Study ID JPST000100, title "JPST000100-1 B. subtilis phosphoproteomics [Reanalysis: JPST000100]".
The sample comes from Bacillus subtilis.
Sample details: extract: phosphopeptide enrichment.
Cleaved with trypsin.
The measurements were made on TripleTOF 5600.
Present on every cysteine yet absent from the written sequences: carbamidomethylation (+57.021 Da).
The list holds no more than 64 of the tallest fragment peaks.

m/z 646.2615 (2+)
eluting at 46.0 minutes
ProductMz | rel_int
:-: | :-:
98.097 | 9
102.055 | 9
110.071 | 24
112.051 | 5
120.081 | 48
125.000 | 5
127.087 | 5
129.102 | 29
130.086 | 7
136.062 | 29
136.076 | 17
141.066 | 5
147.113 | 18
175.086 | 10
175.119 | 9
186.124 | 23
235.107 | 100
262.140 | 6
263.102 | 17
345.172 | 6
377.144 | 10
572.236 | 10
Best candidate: DFNVEDYM(+15.99)DK (high, 99%)
Modifications: oxidation on M8; Precursor error: +0.8 ppm; Cleavages seen: 5 of 9; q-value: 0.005; From protein: 3-oxoacyl-[acyl-carrier-protein] synthase 2 (fabF, O34340); Taxon: Bacillus subtilis; Order not shown by the fragments: D1-F2, V4-D6, Y7-M8
Fragment annotation: imm. E at 102.055, imm. F at 120.081, y1-H2O at 129.102, y1-NH3 at 130.086, imm. Y at 136.076, y1 at 147.113, a2 at 235.107, y2 at 262.140, b2 at 263.102, b3 at 377.144, y4 at 572.236